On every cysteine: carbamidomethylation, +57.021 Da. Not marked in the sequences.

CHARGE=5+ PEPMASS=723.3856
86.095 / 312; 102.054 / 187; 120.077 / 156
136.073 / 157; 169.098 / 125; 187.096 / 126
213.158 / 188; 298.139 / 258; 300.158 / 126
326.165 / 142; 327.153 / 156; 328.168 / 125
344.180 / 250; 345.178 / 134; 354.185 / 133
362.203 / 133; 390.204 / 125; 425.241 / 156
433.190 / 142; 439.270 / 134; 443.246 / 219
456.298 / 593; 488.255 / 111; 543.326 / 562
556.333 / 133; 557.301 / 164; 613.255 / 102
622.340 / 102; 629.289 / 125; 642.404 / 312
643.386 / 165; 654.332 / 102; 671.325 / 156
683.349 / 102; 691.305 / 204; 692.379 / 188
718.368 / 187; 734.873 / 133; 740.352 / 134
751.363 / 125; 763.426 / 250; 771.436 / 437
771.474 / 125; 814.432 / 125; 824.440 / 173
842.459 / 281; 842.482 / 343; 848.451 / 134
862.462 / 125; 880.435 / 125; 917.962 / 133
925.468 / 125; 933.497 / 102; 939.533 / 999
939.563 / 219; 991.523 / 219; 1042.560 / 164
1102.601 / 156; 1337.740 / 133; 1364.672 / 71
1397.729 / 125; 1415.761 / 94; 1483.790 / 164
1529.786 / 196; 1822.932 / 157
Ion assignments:
y4+: 456.298
y5+ +S: 543.326
y6+ +V: 642.404
y7+ +E: 771.436
y8+ +A: 842.482
y9+ +P: 939.533
y10+ +Y: 1102.601
b2+ +IV: 213.158
b4+ +TE: 443.246
b5+ +I: 556.333
b13++: 734.873
b16+ +LIQ: 1822.932
y4-NH3+: 439.270
b4-H2O+: 425.241
b7-H2O+: 814.432
b9-H2O+: 1042.560
internal PA: 169.098
internal PAE: 298.139
internal EVA: 300.158
internal TEI: 344.180
internal EIF: 390.204
Imm-L/I: 86.095
Imm-E: 102.054
Imm-Y: 136.073
Interpretation: IVTEIFEEVAEAHLIQPTFITEYPAEVSPLAR
Certainty: fairly high
Modified residues: none
Precursor error: +4.2 ppm
Cleavages seen: 12 of 31
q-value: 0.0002
Precursor neutral mass: 3611.892 Da
Residues whose order the peaks leave open: I1-V2, T3-E4, F6-H13, L14-Q16, P17-E22, P29-R32

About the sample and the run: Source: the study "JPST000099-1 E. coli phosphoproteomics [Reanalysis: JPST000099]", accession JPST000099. Species sampled: Escherichia coli. The proteins had been digested by trypsin. Instrument used: TripleTOF 5600.